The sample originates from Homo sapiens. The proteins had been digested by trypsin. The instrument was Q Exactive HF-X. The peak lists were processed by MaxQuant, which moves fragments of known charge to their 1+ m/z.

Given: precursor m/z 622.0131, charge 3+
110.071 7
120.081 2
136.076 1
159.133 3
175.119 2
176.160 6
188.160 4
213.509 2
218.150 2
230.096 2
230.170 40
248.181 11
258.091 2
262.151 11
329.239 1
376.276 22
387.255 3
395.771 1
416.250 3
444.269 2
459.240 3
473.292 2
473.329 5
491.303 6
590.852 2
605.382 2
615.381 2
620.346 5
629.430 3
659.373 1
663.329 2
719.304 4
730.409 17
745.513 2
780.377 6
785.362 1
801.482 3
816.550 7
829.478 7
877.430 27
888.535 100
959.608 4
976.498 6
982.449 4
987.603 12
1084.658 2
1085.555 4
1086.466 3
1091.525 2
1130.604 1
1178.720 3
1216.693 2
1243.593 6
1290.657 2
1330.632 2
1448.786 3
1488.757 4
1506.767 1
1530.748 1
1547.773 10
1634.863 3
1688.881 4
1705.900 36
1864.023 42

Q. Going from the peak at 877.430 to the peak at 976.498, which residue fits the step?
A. The observed gap, 99.068, agrees with the residue mass of valine (V), 99.068.

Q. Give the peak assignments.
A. y1+ +K[+229.1629] at 376.276, y2+ +D at 491.303, y3+ +E at 620.346, y4+ +C[+57.0215] at 780.377, y5+ +P at 877.430, y6+ +V at 976.498, y7+ +D at 1091.525, y8+ +K[+229.1629] at 1448.786, b1+ +[+229.1629]-W at 416.250, b2++ +K[+229.1629] at 387.255, b3+ +D at 888.535, b4+ +V at 987.603, b5+ +P at 1084.658, b8+ +C[+57.0215]ED at 1488.757, y2-H2O+ at 473.292, a2+ at 745.513, a4+ at 959.608, precursor+ at 1864.023, int(PC[+57.0215]-CO) at 230.096, int(PC[+57.0215]) at 258.091, intact tag at 230.170

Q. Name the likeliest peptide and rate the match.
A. [+229.1629]-WK[+229.1629]DVPC[+57.0215]EDK[+229.1629]
Posterior probability: 99%

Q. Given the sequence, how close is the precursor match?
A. Error in ppm: +0.3 (calculated m/z 622.0129).

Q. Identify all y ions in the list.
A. y1, y2, y3, y4, y5, y6, y7 and y8.